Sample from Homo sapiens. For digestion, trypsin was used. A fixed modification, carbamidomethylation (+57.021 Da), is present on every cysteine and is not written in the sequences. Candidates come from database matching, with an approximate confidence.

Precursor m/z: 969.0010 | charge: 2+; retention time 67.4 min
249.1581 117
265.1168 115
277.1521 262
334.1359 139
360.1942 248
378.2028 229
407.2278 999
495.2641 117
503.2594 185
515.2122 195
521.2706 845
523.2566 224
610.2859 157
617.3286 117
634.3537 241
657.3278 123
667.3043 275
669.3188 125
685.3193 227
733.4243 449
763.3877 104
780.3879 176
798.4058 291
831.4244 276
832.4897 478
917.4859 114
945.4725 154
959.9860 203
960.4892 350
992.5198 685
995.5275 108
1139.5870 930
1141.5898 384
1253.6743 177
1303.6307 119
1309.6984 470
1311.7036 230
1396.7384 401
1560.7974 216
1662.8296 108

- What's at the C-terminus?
  K (lysine).

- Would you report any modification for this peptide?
  No modification to report.

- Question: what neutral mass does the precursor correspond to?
  1935.987 Da, the result of (m/z minus 1.00728) times 2.

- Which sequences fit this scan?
    IYTYSGLFCVVINPYK (99%)

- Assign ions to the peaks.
  y3+ at 407.2278 | y9+ at 1139.5870 | y4+ at 521.2706 | y8+ at 992.5198 | y7+ at 832.4897 | y11+ at 1309.6984 | y6+ at 733.4243 | y12+ at 1396.7384 | precursor-NH3++ at 960.4892 | b7+ at 798.4058 | b6-H2O+ at 667.3043 | b2+ at 277.1521 | b3-H2O+ at 360.1942 | y5+ at 634.3537 | b3+ at 378.2028 | b6+ at 685.3193 | b4-H2O+ at 523.2566 | precursor-H2O++ at 959.9860 | int YTYS at 515.2122 | y4-H2O+ at 503.2594 | y13++ at 780.3879 | b5-H2O+ at 610.2859 | b8+ at 945.4725 | b11+ at 1303.6307 | a2+ at 249.1581 | y5-NH3+ at 617.3286 | int YT at 265.1168

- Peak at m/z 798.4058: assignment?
  The peak at m/z 798.4058 is b7+: the first 7 residues (IYTYSGL), charge 1+.

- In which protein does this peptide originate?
  Myosin-10 (MYH10, P35580), residues 114 to 129; number of other genes with the same peptide: 2.